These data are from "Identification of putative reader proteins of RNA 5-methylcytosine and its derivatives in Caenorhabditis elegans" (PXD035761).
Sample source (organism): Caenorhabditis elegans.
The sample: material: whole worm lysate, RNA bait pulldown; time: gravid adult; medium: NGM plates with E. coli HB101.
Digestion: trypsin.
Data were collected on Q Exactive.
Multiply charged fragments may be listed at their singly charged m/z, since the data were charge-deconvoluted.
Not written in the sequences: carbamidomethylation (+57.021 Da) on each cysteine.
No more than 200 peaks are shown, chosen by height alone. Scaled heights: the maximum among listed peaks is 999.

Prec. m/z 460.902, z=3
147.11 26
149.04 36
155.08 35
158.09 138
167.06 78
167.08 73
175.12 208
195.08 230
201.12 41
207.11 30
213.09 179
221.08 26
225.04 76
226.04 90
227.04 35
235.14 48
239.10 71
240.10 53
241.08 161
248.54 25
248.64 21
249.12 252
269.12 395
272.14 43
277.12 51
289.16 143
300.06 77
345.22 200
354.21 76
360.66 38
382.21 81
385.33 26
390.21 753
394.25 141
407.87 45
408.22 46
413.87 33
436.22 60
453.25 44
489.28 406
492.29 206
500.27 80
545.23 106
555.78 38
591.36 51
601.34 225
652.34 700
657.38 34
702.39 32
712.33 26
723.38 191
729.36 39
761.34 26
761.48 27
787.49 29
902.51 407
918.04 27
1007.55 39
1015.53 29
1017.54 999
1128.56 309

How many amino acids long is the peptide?
13 residues long.

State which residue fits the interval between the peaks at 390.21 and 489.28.
The residue mass of valine (V) is 99.07, which matches the gap of 99.07.

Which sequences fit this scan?
FEPGNLAYVTGGR
Certainty: 99%

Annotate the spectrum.
158.09 y1-NH3; 175.12 y1; 249.12 a2; 269.12 int(PGN); 272.14 y3-NH3; 277.12 b2; 289.16 y3; 382.21 int(PGNL); 390.21 y4; 453.25 int(PGNLA); 489.28 y5; 545.23 b5; 652.34 y6; 712.33 b7-NH3; 723.38 y7; 729.36 b7